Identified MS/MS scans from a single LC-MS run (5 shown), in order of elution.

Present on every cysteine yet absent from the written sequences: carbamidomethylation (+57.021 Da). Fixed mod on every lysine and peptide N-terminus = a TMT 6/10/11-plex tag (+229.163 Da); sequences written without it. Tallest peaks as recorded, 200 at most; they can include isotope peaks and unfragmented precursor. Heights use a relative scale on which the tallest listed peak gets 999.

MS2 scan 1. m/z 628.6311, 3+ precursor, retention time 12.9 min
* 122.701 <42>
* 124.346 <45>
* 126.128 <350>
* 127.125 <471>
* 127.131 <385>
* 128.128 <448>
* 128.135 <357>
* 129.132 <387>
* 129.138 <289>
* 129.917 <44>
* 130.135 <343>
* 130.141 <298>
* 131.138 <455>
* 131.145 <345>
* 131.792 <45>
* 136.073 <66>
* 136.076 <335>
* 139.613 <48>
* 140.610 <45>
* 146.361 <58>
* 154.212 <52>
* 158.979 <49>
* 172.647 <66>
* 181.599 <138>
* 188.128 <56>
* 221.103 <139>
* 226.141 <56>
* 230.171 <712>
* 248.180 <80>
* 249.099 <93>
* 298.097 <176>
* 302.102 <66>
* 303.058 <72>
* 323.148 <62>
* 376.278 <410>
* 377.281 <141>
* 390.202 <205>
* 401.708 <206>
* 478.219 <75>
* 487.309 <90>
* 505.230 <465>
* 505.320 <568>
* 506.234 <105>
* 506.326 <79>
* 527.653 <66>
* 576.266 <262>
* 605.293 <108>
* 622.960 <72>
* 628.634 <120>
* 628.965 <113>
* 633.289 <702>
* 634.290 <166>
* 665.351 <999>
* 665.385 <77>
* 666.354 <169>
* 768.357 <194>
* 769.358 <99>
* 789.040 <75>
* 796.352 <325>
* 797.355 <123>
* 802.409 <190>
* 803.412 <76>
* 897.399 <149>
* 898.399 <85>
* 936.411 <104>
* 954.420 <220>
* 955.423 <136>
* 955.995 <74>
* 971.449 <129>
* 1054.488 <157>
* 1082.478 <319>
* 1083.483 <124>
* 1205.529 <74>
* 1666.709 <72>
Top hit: CDAGYTGQHCEK
Assignment confidence: 0.99
Modifications: only the fixed ones
Theoretical neutral mass: 1882.8708 Da
Mass error: +0.4 ppm
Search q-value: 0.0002
Protein match: Transmembrane protein with EGF-like and two follistatin-like domains 2 (Tmeff2, A0A8I6GGQ4)
Position in protein: 291-302
Measured neutral mass: 1882.871 Da
Fragment annotation:
  126.128 tag reporter
  127.125 tag reporter
  127.131 tag reporter
  128.128 tag reporter
  128.135 tag reporter
  129.132 tag reporter
  129.138 tag reporter
  130.135 tag reporter
  130.141 tag reporter
  131.138 tag reporter
  131.145 tag reporter
  136.076 imm. Y
  230.171 whole tag
  298.097 internal HC
  323.148 internal GQH
  376.278 y1
  377.281 y1 iso1
  390.202 b1
  401.708 y4++
  487.309 y2-H2O
  505.230 b2
  505.320 y2
  506.234 b2 iso1
  506.326 y2 iso1
  576.266 b3
  605.293 a4
  622.960 p-NH3+++
  628.634 p+++
  628.965 p+++ iso1
  633.289 b4
  634.290 b4 iso1
  665.351 y3
  666.354 y3 iso1
  768.357 a5
  769.358 a5 iso1
  796.352 b5
  797.355 b5 iso1
  802.409 y4
  803.412 y4 iso1
  897.399 b6
  898.399 b6 iso1
  936.411 b7-H2O
  954.420 b7
  955.423 b7 iso1
  1054.488 a8
  1082.478 b8
  1083.483 b8 iso1

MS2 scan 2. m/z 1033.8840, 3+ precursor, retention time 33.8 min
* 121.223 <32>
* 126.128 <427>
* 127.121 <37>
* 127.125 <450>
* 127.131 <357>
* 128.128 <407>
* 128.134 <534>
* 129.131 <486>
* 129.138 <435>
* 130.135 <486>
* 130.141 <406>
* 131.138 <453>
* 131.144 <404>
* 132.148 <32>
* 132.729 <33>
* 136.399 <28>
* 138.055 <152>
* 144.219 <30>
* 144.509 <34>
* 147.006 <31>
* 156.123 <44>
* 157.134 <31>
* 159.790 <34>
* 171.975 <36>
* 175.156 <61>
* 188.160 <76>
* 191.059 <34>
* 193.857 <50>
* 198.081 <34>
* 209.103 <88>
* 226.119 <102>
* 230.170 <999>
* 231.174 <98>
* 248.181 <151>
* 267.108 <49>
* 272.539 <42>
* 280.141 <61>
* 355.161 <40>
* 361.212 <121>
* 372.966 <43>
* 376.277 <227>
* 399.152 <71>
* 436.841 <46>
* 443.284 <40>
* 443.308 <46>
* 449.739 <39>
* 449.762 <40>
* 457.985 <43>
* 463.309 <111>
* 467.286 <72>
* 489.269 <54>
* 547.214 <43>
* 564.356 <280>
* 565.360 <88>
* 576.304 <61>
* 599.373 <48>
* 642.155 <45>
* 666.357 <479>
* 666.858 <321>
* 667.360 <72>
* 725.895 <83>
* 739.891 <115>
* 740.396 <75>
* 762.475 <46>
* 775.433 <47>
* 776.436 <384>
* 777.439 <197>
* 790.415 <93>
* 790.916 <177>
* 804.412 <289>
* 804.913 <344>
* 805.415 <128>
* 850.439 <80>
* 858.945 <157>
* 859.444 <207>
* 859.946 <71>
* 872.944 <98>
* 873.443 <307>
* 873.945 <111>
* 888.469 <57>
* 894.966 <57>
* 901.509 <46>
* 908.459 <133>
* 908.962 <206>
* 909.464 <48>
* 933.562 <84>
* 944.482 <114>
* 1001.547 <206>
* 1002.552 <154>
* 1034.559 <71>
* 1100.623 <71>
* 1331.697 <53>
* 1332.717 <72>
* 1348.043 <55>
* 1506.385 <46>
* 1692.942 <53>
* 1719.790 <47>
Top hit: MQSKPGEDFEHAALVPQPDTSK
Assignment confidence: 0.99
Modifications: only the fixed ones
Theoretical neutral mass: 3098.6315 Da
Mass error: -0.4 ppm
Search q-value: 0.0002
Protein match: Microtubule-associated protein 2 (Map2, P15146)
Position in protein: 184-205
Measured neutral mass: 3098.630 Da
Fragment annotation:
  126.128 tag reporter
  127.121 tag reporter
  127.125 tag reporter
  127.131 tag reporter
  128.128 tag reporter
  128.134 tag reporter
  129.131 tag reporter
  129.138 tag reporter
  130.135 tag reporter
  130.141 tag reporter
  131.138 tag reporter
  131.144 tag reporter
  132.148 tag reporter iso1
  230.170 whole tag
  231.174 whole tag iso1
  280.141 internal HAA
  361.212 b1
  376.277 y1
  399.152 internal PGED
  463.309 y2
  467.286 b4++
  489.269 b2
  564.356 y3
  565.360 y3 iso1
  576.304 b3
  599.373 internal SKPG
  666.357 b8++
  666.858 b8++ iso1
  667.360 b8++ iso2
  739.891 b9++
  740.396 b9++ iso1
  776.436 y5
  777.439 y5 iso1
  804.412 b10++
  804.913 b10++ iso1
  805.415 b10++ iso2
  872.944 b11++
  908.459 b12++
  908.962 b12++ iso1
  909.464 b12++ iso2
  933.562 b4
  1001.547 y7
  1002.552 y7 iso1
  1100.623 y8
  1331.697 b8

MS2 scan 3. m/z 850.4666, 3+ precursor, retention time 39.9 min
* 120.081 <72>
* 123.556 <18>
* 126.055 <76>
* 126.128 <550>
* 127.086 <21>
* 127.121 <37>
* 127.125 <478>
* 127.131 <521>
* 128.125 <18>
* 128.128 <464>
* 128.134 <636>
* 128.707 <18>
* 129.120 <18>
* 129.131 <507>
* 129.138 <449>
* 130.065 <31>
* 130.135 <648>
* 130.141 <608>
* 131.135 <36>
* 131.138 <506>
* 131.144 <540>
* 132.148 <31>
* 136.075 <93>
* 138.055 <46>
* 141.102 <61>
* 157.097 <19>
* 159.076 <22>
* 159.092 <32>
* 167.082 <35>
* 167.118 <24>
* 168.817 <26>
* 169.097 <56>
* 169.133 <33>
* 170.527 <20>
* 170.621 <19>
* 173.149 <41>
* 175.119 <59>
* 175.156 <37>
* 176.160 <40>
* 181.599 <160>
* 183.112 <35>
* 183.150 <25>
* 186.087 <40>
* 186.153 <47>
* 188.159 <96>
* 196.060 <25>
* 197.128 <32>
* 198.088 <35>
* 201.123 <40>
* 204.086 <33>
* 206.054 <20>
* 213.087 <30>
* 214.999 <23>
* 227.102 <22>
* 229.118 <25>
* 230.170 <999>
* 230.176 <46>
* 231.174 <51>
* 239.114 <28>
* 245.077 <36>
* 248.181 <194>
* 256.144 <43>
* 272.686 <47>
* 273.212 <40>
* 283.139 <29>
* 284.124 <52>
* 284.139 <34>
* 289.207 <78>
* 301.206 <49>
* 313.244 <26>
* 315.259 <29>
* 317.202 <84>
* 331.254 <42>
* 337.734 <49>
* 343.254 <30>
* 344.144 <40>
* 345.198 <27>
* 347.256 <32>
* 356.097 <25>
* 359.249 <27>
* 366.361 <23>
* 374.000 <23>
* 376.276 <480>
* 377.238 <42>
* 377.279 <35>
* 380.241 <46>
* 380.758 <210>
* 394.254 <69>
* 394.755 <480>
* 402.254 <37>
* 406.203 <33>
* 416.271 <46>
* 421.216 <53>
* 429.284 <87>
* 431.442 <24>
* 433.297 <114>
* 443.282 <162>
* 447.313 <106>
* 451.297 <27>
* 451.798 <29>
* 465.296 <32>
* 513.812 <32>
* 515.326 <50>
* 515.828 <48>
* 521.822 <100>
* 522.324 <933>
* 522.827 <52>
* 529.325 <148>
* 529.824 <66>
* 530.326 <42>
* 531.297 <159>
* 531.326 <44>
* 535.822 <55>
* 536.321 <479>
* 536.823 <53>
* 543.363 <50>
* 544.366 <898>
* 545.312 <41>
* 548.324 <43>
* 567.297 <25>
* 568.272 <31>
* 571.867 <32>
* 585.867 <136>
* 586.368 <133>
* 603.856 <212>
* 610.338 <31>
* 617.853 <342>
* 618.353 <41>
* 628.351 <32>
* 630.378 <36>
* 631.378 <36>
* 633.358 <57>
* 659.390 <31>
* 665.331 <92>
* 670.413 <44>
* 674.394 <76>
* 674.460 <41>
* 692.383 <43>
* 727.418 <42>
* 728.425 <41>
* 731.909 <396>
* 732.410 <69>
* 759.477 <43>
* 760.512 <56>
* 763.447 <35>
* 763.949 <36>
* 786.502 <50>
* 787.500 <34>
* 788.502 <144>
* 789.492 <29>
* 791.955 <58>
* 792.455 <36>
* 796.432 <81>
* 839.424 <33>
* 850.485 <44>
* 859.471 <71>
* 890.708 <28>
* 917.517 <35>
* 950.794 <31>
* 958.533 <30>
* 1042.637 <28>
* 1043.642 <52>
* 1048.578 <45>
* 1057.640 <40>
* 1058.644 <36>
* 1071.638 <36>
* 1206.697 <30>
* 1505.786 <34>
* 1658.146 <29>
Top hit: SKNPWYIDEVAEDPAK
Assignment confidence: 0.99
Modifications: only the fixed ones
Theoretical neutral mass: 2548.3782 Da
Mass error: -0.1 ppm
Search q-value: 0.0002
Protein match: Ubiquitin carboxyl-terminal hydrolase CYLD (Cyld, Q66H62)
Position in protein: 368-383
Measured neutral mass: 2548.378 Da
Fragment annotation:
  126.128 tag reporter
  127.121 tag reporter
  127.125 tag reporter
  127.131 tag reporter
  128.125 tag reporter
  128.128 tag reporter
  128.134 tag reporter
  129.131 tag reporter
  129.138 tag reporter
  130.135 tag reporter
  130.141 tag reporter
  131.135 tag reporter
  131.138 tag reporter
  131.144 tag reporter
  132.148 tag reporter iso1
  136.075 imm. Y
  141.102 internal PA-CO
  159.092 imm. W
  169.097 internal PA
  201.123 internal ID-CO
  213.087 internal DP
  229.118 internal ID
  230.170 whole tag
  231.174 whole tag iso1
  245.077 internal DE
  256.144 internal PW-CO
  272.686 y3++
  284.124 internal DPA
  284.139 internal PW
  289.207 a1
  317.202 b1
  337.734 b2++
  344.144 internal DEV
  359.249 y1-NH3
  376.276 y1
  377.279 y1 iso1
  394.755 b3++
  443.282 b4++
  447.313 y2
  536.321 b5++
  536.823 b5++ iso1
  544.366 y3
  617.853 b6++
  618.353 b6++ iso1
  659.390 y4
  674.394 b7++
  674.460 b2
  731.909 b8++
  732.410 b8++ iso1
  760.512 a3
  788.502 b3
  796.432 b9++
  859.471 y6
  958.533 y7
  1043.642 a5
  1071.638 b5

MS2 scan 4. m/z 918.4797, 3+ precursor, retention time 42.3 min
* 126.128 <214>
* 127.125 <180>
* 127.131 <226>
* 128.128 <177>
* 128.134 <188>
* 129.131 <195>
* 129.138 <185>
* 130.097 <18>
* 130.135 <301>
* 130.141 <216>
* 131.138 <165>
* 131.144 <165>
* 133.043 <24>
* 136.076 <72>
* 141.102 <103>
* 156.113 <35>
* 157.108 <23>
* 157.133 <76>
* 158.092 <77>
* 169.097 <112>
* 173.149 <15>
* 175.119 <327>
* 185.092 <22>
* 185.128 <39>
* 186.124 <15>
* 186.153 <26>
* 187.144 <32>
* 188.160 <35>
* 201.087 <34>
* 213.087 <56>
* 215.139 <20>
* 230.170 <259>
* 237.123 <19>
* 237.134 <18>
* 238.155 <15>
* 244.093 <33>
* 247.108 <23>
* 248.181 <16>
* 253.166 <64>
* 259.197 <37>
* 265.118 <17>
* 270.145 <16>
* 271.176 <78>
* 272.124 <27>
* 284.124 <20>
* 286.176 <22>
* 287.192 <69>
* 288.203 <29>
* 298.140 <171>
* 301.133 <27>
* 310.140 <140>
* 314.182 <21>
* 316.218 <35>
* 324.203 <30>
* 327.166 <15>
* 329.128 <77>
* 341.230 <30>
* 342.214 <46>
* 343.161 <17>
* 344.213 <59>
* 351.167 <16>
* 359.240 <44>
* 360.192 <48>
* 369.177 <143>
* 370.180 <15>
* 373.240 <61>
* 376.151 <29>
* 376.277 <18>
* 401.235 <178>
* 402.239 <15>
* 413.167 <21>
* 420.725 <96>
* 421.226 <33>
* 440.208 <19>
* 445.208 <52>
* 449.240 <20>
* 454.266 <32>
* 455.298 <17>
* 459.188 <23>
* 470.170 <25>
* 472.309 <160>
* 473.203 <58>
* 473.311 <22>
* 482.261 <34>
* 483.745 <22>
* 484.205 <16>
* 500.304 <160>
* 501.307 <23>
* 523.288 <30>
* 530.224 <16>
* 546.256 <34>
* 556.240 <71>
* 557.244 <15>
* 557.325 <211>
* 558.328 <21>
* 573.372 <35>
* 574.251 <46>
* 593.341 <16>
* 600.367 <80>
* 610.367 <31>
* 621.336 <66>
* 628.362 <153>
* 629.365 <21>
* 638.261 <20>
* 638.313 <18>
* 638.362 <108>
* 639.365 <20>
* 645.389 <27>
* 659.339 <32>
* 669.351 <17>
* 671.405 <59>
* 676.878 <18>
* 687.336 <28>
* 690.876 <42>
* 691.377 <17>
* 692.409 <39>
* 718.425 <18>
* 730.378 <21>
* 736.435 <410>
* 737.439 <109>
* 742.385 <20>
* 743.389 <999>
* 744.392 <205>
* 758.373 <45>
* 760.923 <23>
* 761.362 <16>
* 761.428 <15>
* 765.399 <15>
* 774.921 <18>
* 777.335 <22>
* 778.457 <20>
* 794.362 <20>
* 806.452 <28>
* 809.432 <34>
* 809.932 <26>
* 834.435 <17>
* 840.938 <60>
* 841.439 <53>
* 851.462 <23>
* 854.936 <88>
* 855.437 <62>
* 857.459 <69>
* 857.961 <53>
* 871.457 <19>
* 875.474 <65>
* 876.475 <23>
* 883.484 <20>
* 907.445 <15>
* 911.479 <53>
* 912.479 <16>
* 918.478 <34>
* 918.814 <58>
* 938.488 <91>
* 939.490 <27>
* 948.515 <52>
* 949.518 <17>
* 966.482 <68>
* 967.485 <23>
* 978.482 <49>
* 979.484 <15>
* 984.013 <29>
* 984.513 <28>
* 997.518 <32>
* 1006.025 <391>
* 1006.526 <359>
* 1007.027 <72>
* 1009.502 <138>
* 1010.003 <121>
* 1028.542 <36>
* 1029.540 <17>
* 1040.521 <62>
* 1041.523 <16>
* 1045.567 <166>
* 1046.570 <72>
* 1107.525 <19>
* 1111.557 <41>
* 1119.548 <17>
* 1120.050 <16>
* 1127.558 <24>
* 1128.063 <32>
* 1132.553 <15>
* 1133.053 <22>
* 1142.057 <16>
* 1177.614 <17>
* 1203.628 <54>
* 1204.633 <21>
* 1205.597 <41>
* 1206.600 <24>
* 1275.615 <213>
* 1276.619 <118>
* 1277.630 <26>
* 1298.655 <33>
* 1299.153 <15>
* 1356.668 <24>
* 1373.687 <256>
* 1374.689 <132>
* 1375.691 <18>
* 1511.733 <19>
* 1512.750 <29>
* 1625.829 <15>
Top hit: GGGVGADPAEALRPACPPDYTLALR
Assignment confidence: 0.99
Modifications: only the fixed ones
Theoretical neutral mass: 2752.4169 Da
Mass error: +0.1 ppm
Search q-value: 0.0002
Protein match: Neuroligin-2 (Nlgn2, Q62888)
Position in protein: 751-775
Measured neutral mass: 2752.417 Da
Fragment annotation:
  126.128 tag reporter
  127.125 tag reporter
  127.131 tag reporter
  128.128 tag reporter
  128.134 tag reporter
  129.131 tag reporter
  129.138 tag reporter
  130.135 tag reporter
  130.141 tag reporter
  131.138 tag reporter
  131.144 tag reporter
  133.043 imm. C(cam)
  136.076 imm. Y
  141.102 internal PA-CO
  157.108 y1-H2O
  157.133 internal AL-CO
  158.092 y1-NH3
  169.097 internal PA
  175.119 y1
  185.092 internal DP-CO
  185.128 internal AL
  187.144 internal TL-CO
  201.087 internal AE
  213.087 internal DP
  215.139 internal TL
  230.170 whole tag
  237.123 internal YT-CO
  244.093 internal GAD
  247.108 internal YT-H2O
  259.197 a1
  265.118 internal YT
  271.176 y2-NH3
  272.124 internal AEA
  284.124 internal ADP
  286.176 internal TLA
  287.192 b1
  288.203 y2
  298.140 internal PAE
  310.140 internal PPD
  316.218 a2
  329.128 internal PAC
  341.230 y3-H2O
  342.214 y3-NH3
  343.161 internal VGAD
  344.213 b2
  359.240 y3
  369.177 internal PAEA
  370.180 internal PAEA iso1
  373.240 a3
  376.151 internal PDY
  401.235 b3
  402.239 b3 iso1
  413.167 internal DPAE
  449.240 internal YTLA
  455.298 y4-NH3
  470.170 internal CPPD
  472.309 a4
  473.203 internal PPDY
  473.311 a4 iso1
  482.261 internal PAEAL
  500.304 b4
  501.307 b4 iso1
  523.288 y9++
  557.325 b5
  558.328 b5 iso1
  573.372 y5
  574.251 internal PPDYT
  600.367 a6
  628.362 b6
  629.365 b6 iso1
  638.261 internal PACPPD
  638.362 internal PAEALR
  639.365 internal PAEALR iso1
  687.336 internal PPDYTL
  690.876 b13++
  691.377 b13++ iso1
  718.425 y6-H2O
  736.435 y6
  737.439 y6 iso1
  743.389 b7
  744.392 b7 iso1
  765.399 y13++
  774.921 b15++
  834.435 y7-NH3
  851.462 y7
  854.936 b16++
  855.437 b16++ iso1
  857.459 y15++
  857.961 y15++ iso1
  883.484 a9
  911.479 b9
  912.479 b9 iso1
  918.478 p+++
  918.814 p+++ iso1
  948.515 y8
  949.518 y8 iso1
  997.518 y18-NH3++
  1006.025 y18++
  1006.526 y18++ iso1
  1007.027 y18++ iso2
  1009.502 b19++
  1010.003 b19++ iso1
  1028.542 y9-NH3
  1029.540 y9-NH3 iso1
  1040.521 b10
  1041.523 b10 iso1
  1045.567 y9
  1046.570 y9 iso1
  1111.557 b11
  1127.558 y21++
  1128.063 y21++ iso1
  1132.553 b21-H2O++
  1133.053 b21-H2O++ iso1
  1205.597 y10
  1206.600 y10 iso1
  1356.668 y12-NH3
  1373.687 y12
  1374.689 y12 iso1
  1375.691 y12 iso2
  1512.750 y13-NH3

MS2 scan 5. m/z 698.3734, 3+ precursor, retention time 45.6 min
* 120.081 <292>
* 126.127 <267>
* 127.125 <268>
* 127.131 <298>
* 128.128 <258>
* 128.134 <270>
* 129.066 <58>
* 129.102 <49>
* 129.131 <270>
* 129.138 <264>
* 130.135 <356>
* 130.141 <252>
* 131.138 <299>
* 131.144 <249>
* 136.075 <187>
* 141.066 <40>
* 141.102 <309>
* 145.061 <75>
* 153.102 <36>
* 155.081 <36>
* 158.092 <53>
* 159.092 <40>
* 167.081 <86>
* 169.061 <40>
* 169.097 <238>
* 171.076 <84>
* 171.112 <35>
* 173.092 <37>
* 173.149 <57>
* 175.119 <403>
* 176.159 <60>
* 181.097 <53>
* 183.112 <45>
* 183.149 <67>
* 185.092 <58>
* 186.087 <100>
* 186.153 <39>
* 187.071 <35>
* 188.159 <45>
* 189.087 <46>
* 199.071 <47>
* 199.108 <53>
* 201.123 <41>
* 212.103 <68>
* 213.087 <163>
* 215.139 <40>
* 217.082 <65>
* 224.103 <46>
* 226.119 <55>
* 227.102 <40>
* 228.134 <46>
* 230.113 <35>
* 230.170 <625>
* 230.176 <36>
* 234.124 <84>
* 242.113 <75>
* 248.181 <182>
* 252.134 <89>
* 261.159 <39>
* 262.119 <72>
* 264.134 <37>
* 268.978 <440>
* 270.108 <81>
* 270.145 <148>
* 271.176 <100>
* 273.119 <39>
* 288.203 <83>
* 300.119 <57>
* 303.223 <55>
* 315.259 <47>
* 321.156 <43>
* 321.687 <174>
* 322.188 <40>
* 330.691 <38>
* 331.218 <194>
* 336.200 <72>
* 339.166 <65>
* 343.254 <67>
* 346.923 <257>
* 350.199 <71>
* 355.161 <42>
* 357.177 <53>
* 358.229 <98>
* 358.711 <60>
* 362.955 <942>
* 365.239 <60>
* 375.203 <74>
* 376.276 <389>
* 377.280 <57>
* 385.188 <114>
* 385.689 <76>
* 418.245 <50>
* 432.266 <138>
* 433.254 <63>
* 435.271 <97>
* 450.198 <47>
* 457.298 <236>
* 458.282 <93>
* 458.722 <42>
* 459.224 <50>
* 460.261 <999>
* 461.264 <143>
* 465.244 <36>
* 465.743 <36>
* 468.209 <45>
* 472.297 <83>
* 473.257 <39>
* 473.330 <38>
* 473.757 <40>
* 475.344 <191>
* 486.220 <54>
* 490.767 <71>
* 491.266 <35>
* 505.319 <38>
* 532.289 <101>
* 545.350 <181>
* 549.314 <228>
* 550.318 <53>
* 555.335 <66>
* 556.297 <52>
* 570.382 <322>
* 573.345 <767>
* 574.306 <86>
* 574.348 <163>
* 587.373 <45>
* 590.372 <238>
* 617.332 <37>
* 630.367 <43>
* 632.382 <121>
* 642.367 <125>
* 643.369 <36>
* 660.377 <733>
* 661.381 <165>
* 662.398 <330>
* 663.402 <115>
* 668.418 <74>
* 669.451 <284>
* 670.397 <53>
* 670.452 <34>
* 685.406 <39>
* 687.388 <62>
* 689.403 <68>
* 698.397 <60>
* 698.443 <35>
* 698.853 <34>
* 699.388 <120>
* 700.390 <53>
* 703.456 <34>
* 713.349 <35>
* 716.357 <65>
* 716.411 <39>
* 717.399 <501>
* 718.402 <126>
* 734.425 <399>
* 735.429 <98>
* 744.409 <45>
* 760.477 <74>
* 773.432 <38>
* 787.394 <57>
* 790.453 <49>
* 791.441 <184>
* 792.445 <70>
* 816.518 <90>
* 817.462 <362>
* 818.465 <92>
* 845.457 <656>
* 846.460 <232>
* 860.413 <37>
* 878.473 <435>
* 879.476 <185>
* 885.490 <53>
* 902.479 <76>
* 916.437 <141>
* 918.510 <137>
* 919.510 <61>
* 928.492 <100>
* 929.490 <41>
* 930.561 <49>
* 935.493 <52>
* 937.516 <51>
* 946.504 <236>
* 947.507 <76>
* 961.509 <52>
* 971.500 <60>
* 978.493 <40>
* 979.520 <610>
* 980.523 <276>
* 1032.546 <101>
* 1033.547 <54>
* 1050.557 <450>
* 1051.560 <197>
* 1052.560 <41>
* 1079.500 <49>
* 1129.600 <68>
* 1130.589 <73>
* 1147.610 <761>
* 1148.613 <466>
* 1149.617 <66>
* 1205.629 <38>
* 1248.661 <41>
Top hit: TELSGQTPATSELNFLR
Assignment confidence: 0.99
Modifications: only the fixed ones
Theoretical neutral mass: 2092.1003 Da
Mass error: -0.9 ppm
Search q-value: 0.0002
Protein match: FERM domain containing 5 (Frmd5, A0ABK0LPZ1)
Position in protein: 181-197
Measured neutral mass: 2092.098 Da
Fragment annotation:
  120.081 imm. F
  126.127 tag reporter
  127.125 tag reporter
  127.131 tag reporter
  128.128 tag reporter
  128.134 tag reporter
  129.131 tag reporter
  129.138 tag reporter
  130.135 tag reporter
  130.141 tag reporter
  131.138 tag reporter
  131.144 tag reporter
  141.102 internal PA-CO
  145.061 internal SG
  155.081 internal AT-H2O
  158.092 y1-NH3
  169.097 internal PA
  171.076 internal TS-H2O
  171.112 internal TP-CO
  173.092 internal AT
  175.119 y1
  181.097 internal TP-H2O
  183.112 internal LS-H2O
  186.087 internal GQ
  189.087 internal TS
  199.071 internal SE-H2O
  199.108 internal TP
  201.123 internal LS
  212.103 internal QT-H2O
  217.082 internal SE
  228.134 internal LN
  230.113 internal QT
  230.170 whole tag
  234.124 internal NF-CO
  252.134 internal TPA-H2O
  261.159 internal FL
  262.119 internal NF
  270.145 internal TPA
  271.176 y2-NH3
  273.119 internal SGQ
  288.203 y2
  303.223 a1
  331.218 b1
  339.166 internal ELN-H2O
  357.177 internal ELN
  375.203 internal LNF
  418.245 y3-NH3
  432.266 a2
  435.271 y3
  460.261 b2
  461.264 b2 iso1
  486.220 internal PATSE
  532.289 y4-NH3
  545.350 a3
  549.314 y4
  550.318 y4 iso1
  555.335 b3-H2O
  573.345 b3
  574.306 y10++
  574.348 b3 iso1
  632.382 a4
  642.367 b4-H2O
  643.369 b4-H2O iso1
  660.377 b4
  661.381 b4 iso1
  662.398 y5
  663.402 y5 iso1
  689.403 a5
  717.399 b5
  718.402 b5 iso1
  773.432 y6-H2O
  791.441 y6
  792.445 y6 iso1
  817.462 a6
  818.465 a6 iso1
  845.457 b6
  846.460 b6 iso1
  878.473 y7
  879.476 y7 iso1
  918.510 a7
  919.510 a7 iso1
  928.492 b7-H2O
  929.490 b7-H2O iso1
  946.504 b7
  947.507 b7 iso1
  961.509 y8-H2O
  979.520 y8
  980.523 y8 iso1
  1032.546 y9-H2O
  1033.547 y9-H2O iso1
  1050.557 y9
  1051.560 y9 iso1
  1052.560 y9 iso2
  1129.600 y10-H2O
  1130.589 y10-NH3
  1147.610 y10
  1148.613 y10 iso1
  1149.617 y10 iso2
  1248.661 y11

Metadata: Organism(s): Rattus norvegicus. Conditions of this sample: material: whole brain. Peptides were generated by digestion with trypsin. Instrument: Orbitrap Fusion; fragmentation: HCD.